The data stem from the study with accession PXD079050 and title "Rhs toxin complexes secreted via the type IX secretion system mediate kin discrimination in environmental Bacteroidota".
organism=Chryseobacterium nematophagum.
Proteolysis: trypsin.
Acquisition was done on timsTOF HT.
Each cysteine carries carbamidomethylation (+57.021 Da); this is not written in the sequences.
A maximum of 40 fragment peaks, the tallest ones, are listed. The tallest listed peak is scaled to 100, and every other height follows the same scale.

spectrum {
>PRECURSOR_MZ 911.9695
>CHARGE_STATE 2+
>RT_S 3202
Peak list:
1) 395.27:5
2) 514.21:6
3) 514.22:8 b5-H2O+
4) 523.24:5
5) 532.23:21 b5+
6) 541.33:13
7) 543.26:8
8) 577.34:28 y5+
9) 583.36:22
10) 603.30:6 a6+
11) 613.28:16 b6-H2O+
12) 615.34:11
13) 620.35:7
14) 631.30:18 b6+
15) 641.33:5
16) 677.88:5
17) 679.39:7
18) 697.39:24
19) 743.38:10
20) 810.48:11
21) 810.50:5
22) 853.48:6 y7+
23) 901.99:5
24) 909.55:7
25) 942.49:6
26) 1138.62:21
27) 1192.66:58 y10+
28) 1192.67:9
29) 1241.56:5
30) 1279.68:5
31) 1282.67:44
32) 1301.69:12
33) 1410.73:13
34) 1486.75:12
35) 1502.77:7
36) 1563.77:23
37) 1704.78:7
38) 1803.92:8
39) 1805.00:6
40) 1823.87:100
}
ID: SVETDVPEIYIPIYGK, good, 90%
Mods: none
Monoisotopic mass: 1821.9400 Da
Mass error: -8.5 ppm
Share of listed intensity explained: 27%
Bond coverage: 4 of 15
Stretches of unproven order: S1-D5, P7-I9, Y10-I11, P12-K16